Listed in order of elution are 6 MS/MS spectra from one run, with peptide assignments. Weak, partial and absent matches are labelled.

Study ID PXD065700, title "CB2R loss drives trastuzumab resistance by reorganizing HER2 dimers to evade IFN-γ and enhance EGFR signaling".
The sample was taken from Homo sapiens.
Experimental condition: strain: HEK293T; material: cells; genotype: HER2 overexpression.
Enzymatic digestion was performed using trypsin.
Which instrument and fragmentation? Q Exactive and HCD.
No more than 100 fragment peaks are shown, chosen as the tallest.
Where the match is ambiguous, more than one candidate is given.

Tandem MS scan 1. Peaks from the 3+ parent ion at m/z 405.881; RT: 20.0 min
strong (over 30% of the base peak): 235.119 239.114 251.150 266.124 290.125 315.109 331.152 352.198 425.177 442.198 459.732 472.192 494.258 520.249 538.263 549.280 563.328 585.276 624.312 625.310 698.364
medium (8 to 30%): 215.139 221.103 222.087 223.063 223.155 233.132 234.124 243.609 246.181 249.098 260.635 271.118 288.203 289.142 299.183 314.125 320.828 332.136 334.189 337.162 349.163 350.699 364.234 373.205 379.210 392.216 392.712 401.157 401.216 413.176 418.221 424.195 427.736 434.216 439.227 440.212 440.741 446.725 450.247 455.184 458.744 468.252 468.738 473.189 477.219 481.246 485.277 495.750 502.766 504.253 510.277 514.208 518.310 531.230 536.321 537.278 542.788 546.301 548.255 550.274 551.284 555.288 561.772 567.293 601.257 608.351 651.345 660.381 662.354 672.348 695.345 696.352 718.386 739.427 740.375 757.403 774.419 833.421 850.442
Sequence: NPHQALLHTAN
Estimated probability: 99%
Molecular formula: C52H82N18O16; Calculated mass: 1214.6156 Da; Bonds covered: 7 of 10; Peptide ends: one end was not made by the enzyme; Stretches of unproven order: H8-N11
Fragment assignments:
538.263	y5-NH3
494.258	y9-NH3++
239.114	b4++
425.177	y4-NH3
266.124	b5-NH3++
331.152	b3-H2O
352.198	int LHT
442.198	y4
337.162	int HQA
555.288	y5
531.230	b5-NH3
660.381	int PHQALL
537.278	y5-H2O
349.163	b3
651.345	y6-NH3
424.195	y4-H2O
757.403	b7-NH3
850.442	y8-NH3
450.247	int HQAL
774.419	b7
502.766	y9++
548.255	b5
551.284	y10++
364.234	int LLH
379.210	b7-NH3++
477.219	b4
332.136	b3-NH3
334.189	int LHT-H2O
434.216	int PHQA
542.788	y10-NH3++

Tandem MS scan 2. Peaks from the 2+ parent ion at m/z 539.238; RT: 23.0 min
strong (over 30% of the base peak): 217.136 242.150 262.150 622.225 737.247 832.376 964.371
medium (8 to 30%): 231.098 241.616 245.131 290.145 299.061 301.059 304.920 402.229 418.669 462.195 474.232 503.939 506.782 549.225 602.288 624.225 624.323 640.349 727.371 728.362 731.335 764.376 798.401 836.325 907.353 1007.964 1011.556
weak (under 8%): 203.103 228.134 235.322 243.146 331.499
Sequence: IGAVN[+0.9840]C[+57.0215]GDDR
Estimated probability: 99%
Molecular formula: C41H68N14O18S; Calculated mass: 1076.4557 Da; Bonds covered: 7 of 9; Stretches of unproven order: G7-D8, D9-R10
Fragment assignments:
737.247	y6
964.371	y9
242.150	b3
622.225	y5
290.145	y2
836.325	y7
907.353	y8
462.195	y4
418.669	y7++
228.134	int GAV

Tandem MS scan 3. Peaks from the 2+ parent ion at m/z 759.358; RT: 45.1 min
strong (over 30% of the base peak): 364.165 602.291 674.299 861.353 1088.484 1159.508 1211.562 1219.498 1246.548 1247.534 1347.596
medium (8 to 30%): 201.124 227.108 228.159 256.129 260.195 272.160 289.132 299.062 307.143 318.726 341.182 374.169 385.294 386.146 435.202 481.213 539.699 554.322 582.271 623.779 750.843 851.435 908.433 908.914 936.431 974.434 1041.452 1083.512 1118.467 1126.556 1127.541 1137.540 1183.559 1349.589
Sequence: AVTSANIQEFAGC[+57.0215]K with a sodium ion in place of a proton (+21.982 Da); the site is not settled
Estimated probability: 90%
Fragment assignments:
1347.596	y12
674.299	y12++
1246.548	y11
1088.484	y9
1159.508	y10
861.353	y7
364.165	y3
1211.562	b12
974.434	y8
623.779	y11++
307.143	y2
272.160	b3
750.843	precursor-NH3++
936.431	b9
1083.512	b10
374.169	int TSAN
341.182	b4-H2O
582.271	y5
289.132	y2-H2O
201.124	int VT
435.202	y4

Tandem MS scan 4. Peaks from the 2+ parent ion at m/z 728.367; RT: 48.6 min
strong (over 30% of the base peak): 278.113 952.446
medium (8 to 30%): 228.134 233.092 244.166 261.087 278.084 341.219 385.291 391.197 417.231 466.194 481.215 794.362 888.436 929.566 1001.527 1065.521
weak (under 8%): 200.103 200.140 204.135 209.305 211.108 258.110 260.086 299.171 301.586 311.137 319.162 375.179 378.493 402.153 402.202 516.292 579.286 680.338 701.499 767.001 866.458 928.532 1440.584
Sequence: YNILGTNTIM[+15.9949]D[+57.0215]K
Estimated probability: 40%
Runners-up: YNILGTNTIM[+15.9949]DK[+57.0215], 35%; another sequence or form, 25%
Localization is not certain.
Fragment assignments (first sequence):
278.113	b2
952.446	y8
228.134	int NI
391.197	b3
888.436	y8-CH4SO
1065.521	y9
466.194	y3
261.087	b2-NH3
1001.527	y9-CH4SO
341.219	int NIL
794.362	y6
319.162	y2
680.338	y5
200.140	int NI-CO
579.286	y4

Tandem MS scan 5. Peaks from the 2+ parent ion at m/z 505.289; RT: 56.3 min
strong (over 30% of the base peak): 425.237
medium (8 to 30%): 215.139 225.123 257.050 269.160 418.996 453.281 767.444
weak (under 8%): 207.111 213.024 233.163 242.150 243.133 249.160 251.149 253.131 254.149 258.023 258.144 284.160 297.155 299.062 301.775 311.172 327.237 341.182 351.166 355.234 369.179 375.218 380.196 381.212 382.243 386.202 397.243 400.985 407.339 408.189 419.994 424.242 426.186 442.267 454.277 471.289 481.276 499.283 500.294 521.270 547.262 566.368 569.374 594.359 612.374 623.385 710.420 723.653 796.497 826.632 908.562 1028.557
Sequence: ELGSGLALIH
Estimated probability: 99%
Molecular formula: C45H76N12O14; Calculated mass: 1008.5604 Da; Bonds covered: 7 of 9; Peptide ends: one end was not made by the enzyme; Stretches of unproven order: E1-L2, I9-H10
Fragment assignments:
215.139	a2
269.160	y2
225.123	b2-H2O
453.281	y4
767.444	y8
382.243	y3
623.385	y6
355.234	int GLAL
242.150	int GLA
710.420	y7
566.368	y5
243.133	b2
375.218	y8-H2O++
251.149	y2-H2O
369.179	b4-H2O
258.144	int LGS

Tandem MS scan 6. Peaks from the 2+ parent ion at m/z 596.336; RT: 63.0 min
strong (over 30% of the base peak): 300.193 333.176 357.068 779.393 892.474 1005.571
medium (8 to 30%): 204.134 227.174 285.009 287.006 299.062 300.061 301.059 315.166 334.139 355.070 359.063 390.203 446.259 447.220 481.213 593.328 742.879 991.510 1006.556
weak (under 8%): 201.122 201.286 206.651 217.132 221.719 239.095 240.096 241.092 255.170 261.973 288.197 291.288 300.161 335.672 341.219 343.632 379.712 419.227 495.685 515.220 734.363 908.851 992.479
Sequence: SVLIGEFLE[+57.0215]K
Estimated probability: 40%
Runners-up: SVLIGEFLEK[+57.0215], 35%; another sequence or form, 25%
Localization is not certain.
Fragment assignments (first sequence):
779.393	y6
892.474	y7
300.193	b3
333.176	y2
1005.571	y8
446.259	y3
593.328	y4
334.139	int GEF
315.166	y2-H2O
447.220	int FLE[+57.0215]
227.174	int LI
390.203	y6++